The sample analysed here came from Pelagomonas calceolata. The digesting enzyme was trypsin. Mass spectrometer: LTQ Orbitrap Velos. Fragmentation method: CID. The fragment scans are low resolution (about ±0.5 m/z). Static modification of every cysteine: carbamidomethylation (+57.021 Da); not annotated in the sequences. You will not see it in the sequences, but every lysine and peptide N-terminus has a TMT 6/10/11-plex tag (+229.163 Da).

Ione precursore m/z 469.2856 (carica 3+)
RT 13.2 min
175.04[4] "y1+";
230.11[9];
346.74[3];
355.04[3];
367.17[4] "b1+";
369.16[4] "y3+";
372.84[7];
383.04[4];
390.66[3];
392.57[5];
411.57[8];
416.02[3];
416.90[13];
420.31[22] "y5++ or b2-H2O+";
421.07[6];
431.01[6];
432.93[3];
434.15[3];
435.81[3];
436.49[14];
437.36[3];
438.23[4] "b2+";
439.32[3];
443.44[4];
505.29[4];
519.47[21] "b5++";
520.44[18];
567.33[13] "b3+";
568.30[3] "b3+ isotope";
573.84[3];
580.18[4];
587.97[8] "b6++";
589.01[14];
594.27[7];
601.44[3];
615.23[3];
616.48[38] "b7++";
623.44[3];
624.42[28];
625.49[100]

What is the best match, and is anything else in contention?
1) HAEIKHGR (almost certain)

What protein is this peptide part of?
Uncharacterized protein (PECAL_1P26910, A0A8J2SCU0), residues 246 to 253 (not unique: other genes encoding it, 17).

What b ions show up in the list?
b1, b2, b3, b5, b6 and b7.